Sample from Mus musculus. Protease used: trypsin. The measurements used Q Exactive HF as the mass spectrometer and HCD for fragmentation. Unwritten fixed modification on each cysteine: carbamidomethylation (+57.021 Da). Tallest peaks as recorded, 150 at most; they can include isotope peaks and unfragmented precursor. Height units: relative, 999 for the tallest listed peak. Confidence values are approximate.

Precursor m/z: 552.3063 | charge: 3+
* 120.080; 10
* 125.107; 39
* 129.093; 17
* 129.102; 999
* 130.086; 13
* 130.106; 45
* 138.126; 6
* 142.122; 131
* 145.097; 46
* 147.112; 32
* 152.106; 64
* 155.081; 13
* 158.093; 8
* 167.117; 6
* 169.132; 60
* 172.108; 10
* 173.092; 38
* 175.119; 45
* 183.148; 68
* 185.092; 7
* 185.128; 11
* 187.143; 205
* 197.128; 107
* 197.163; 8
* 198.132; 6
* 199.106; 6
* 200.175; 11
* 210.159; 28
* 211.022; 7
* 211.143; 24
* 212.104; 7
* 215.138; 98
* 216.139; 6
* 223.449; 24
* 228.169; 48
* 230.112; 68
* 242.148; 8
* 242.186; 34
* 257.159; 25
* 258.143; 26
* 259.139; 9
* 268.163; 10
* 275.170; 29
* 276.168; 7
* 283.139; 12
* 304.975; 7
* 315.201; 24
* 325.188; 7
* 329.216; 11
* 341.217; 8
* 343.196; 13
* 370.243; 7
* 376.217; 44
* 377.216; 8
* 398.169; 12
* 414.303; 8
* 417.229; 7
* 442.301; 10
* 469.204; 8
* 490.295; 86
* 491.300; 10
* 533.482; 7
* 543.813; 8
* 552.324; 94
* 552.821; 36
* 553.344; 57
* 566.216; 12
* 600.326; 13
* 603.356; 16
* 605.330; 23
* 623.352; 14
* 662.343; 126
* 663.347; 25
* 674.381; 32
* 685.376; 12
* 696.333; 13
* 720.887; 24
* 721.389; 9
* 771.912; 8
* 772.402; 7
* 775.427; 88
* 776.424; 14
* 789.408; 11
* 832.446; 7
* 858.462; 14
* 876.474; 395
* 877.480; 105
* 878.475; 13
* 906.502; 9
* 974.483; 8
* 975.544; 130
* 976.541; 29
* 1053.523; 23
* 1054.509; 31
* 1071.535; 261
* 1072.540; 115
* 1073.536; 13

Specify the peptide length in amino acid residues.
A total of 16 residues.

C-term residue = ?
Lysine, symbol K.

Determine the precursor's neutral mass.
1653.897 Da, from (m/z − 1.00728) × 3.

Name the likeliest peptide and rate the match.
1. LTAGLKPGQDANLTQK | 99%

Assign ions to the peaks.
147.11 → y1
275.17 → y2
376.22 → y3
674.38 → y6
789.41 → y7
974.48 → y9
1071.54 → y10
600.33 → y11^2+
685.38 → y13^2+
720.89 → y14^2+
215.14 → b2
343.20 → b4
341.22 → b7^2+
129.10 → y1-18
130.09 → y1-17
257.16 → y2-18
258.14 → y2-17
1053.52 → y10-18
1054.51 → y10-17
197.13 → b2-18
268.16 → b3-18
325.19 → b4-18
187.14 → a2
315.20 → a4
212.10 → internal TAG-18
230.11 → internal TAG
242.15 → internal AGL
283.14 → internal PGQ
370.24 → internal AGLK
469.20 → internal PGQDA
130.11 → y1-18 M+1
198.13 → b2-18 M+1
216.14 → b2 M+1
721.39 → y14^2+ M+1
1072.54 → y10 M+1
1073.54 → y10 M+2
Likely interfering peptide: KVTLGDTLTR (2+), giving y1 175.12, b2 228.17, b3 329.22, b4 442.30, y4 490.30, y6 662.34, y7 775.43, y8 876.47, y9 975.54